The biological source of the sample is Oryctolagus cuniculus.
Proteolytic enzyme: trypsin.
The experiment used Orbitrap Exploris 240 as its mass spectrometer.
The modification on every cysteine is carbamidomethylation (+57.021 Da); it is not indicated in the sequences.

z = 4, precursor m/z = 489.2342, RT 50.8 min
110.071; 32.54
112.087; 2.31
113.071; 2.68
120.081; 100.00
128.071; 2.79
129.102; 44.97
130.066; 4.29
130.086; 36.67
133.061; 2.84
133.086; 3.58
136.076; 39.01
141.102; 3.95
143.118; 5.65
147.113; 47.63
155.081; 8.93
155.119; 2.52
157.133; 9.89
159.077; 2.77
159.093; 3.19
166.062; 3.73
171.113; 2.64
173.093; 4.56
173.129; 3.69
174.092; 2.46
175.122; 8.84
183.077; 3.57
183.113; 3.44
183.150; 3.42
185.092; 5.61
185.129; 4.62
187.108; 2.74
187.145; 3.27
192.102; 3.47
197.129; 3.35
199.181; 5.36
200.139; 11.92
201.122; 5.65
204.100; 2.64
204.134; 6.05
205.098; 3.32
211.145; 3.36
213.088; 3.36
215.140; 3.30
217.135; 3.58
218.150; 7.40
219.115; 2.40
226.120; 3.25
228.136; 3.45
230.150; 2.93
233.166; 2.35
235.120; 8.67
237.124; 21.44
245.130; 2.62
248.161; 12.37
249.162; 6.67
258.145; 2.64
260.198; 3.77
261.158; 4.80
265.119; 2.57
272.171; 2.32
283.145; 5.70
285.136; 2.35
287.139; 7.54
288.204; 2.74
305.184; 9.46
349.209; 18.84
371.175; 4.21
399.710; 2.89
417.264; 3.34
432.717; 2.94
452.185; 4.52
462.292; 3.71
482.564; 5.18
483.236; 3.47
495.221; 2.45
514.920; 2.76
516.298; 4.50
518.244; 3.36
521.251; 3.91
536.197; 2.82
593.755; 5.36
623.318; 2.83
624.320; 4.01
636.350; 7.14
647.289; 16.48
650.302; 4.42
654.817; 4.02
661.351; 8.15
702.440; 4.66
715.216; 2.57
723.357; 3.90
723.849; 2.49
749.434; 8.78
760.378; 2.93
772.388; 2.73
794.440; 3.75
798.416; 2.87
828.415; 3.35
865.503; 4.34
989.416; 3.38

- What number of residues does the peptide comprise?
  Its length is 16 residues.

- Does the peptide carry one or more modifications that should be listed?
  Negative.

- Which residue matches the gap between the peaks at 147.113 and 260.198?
  A difference of 113.085 is observed; it matches leucine or isoleucine (L/I), residue mass 113.084.

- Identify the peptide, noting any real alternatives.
  TYFPHFDFTHGSEQIK
Conf.: 99%
Lower-ranked matches: none in contention

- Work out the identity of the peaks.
  - imm. H, 110.071
- imm. F, 120.081
- y1-H2O, 129.102
- y1-NH3, 130.086
- imm. Y, 136.076
- y1, 147.113
- internal FP-CO, 217.135
- internal PH, 235.120
- a2, 237.124
- internal FP, 245.130
- y2, 260.198
- b2, 265.119
- internal HF, 285.136
- y7++, 399.710
- y12+++, 482.564
- y13+++, 514.920
- b10++, 647.289
- y11++, 654.817
- y6, 661.351
- y7, 798.416

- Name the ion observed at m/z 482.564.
  The identity of the m/z 482.564 peak is y12+++: the last 12 residues (HFDFTHGSEQIK), charge 3+.

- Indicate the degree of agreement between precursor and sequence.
  With a calculated m/z of 489.2337, the error comes to +1.0 ppm.